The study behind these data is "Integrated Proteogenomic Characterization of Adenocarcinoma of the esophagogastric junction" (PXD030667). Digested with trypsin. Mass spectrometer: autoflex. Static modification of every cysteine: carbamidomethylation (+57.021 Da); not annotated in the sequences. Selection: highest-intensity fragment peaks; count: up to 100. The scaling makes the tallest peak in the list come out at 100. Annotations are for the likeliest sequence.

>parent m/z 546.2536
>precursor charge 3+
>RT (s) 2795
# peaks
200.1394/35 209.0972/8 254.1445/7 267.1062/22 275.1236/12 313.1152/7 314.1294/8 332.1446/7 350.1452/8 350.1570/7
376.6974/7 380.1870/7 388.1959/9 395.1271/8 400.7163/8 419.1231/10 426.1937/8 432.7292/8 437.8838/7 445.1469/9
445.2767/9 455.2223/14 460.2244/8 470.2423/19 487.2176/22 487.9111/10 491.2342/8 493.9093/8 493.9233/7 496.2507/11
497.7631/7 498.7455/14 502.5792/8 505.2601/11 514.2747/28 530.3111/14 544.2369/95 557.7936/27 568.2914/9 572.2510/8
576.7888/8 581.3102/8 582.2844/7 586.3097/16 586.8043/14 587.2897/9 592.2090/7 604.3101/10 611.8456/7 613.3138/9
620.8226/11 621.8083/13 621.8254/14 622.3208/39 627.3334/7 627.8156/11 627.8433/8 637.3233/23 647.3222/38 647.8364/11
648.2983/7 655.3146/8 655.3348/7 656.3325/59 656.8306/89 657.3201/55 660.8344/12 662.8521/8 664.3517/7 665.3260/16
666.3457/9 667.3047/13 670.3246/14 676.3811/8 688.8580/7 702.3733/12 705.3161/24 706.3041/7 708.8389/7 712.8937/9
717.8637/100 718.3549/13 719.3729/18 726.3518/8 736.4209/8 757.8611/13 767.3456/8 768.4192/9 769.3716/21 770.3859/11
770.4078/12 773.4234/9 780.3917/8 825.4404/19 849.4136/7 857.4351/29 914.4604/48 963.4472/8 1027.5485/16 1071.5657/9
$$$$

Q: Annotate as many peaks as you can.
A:
350.1570,y3 +HHG
487.2176,y4 +H
544.2369,y5 +G
657.3201,y6 +L
770.4078,y7 +L
857.4351,y8 +S
914.4604,y9 +G
1027.5485,y10 +L
514.2747,y10^2+
557.7936,y11^2+ +S
586.3097,y12^2+ +G
621.8254,y13^2+ +A
705.3161,y14^2+ +S(+79.97)
395.1271,b3 +NIS(+79.97)
332.1446,y3-H2O
505.2601,y10-H2O^2+
656.3325,y14-H3PO4^2+
592.2090,b6-H2O
769.3716,b9-H3PO4
200.1394,a2
656.8306,y14-H3PO4^2+ 13C

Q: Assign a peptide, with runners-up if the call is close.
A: NIS(+79.97)AGSLGSLLGHHHG (very high)

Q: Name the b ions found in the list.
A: b3.

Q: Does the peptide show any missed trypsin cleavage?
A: None were missed.

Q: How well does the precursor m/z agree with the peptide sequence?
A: The m/z calculates to 546.2579, so the error is -7.9 ppm.